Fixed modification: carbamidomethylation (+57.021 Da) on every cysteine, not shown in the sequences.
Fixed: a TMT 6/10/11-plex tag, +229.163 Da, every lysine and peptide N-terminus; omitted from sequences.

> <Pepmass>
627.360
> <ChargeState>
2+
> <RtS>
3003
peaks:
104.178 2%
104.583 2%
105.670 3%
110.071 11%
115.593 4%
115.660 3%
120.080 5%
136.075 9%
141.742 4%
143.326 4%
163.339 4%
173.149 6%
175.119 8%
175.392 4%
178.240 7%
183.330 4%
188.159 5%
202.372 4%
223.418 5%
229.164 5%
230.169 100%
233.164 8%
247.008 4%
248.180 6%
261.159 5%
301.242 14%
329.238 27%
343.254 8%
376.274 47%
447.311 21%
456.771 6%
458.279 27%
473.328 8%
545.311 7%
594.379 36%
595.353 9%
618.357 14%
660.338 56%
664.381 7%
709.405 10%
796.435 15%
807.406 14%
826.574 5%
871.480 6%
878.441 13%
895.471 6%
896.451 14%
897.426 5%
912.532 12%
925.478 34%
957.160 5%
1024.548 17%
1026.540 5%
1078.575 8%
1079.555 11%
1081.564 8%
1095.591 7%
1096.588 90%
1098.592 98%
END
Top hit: VESDFAK
ID confidence: very high
Modifications: only the fixed ones | Theoretical neutral mass: 1252.7069 Da | Cleavages seen: 6 of 6 | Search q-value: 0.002 | From protein: Protein disulfide-isomerase (P4HB, A0ABI7YP54) | Measured neutral mass: 1252.705 Da | Cleavage: one end was not made by the enzyme
Assignments: whole tag 230.17; b4 660.34; y1 376.27; y3 594.38; y6 925.48; b1 329.24; b2 458.28; y2 447.31; y5 796.44; a1 301.24; p-H2O++ 618.36; b5 807.41; b6 878.44; y4 709.41; b3 545.31; Imm-F 120.08

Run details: organism=Felis catus. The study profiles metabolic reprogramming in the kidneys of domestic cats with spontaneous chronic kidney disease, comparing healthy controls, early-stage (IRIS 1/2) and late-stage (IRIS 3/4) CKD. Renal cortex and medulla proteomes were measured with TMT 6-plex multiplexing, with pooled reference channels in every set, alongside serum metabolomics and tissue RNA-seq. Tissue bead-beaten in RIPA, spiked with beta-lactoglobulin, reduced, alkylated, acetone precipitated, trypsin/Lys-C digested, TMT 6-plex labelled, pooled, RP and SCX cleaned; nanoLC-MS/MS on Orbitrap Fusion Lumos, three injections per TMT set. Conditions of this sample: material: kidney cortex. Digestion protease: trypsin. Mass spectrometer: Orbitrap Fusion Lumos.